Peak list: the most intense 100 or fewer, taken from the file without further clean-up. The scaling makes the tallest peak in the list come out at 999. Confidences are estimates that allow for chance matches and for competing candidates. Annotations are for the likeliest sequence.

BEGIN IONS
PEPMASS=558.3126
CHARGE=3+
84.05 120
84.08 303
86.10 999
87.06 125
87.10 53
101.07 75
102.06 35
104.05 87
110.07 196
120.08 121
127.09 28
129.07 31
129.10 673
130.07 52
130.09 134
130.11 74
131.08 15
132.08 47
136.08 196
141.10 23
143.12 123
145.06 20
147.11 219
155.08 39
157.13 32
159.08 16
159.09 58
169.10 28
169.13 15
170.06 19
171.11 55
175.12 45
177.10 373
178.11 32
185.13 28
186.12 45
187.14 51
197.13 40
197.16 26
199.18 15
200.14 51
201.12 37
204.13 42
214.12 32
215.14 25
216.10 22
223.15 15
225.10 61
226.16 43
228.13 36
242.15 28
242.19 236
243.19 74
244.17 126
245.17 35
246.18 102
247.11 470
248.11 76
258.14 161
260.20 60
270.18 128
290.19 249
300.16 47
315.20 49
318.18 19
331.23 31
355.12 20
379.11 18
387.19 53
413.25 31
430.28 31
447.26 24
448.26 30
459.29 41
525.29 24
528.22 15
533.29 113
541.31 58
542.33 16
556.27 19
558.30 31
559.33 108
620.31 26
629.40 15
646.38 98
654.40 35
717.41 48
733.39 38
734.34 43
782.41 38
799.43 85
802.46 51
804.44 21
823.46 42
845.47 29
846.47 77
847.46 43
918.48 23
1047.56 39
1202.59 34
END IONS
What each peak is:
- 84.05: Imm-Q-NH3
- 84.08: Imm-K-NH3
- 86.10: Imm-L/I
- 87.06: Imm-N
- 87.10: Imm-L/I isotope
- 101.07: Imm-Q
- 129.10: y1-H2O
- 130.09: y1-NH3
- 130.11: y1-H2O isotope
- 147.11: y1
- 169.10: b2-NH3
- 186.12: b2
- 242.19: y2-H2O
- 243.19: y2-H2O isotope
- 258.14: y5-H2O++
- 260.20: y2
- 331.23: y3
- 387.19: int AISD
- 413.25: b4
- 533.29: y5
- 541.31: b5
- 646.38: y6
- 654.40: b6
- 717.41: y7
- 804.44: y8
- 918.48: y9
Candidates:
  KGNIQLTNSAISDALK, secure
Molecular formula: C71H125N21O25; Error: +0.3 ppm; Backbone bonds with an ion: 12 of 15; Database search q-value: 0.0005; Species: Mus musculus; Neutral mass: 1671.916 Da

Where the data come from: The sample was obtained from Mus musculus. Sample details: strain: NOD; material: pancreatic islets. The digestion used trypsin. Tandem mass spectra were obtained on timsTOF. The software merged each recognised isotope cluster into one peak at charge 1.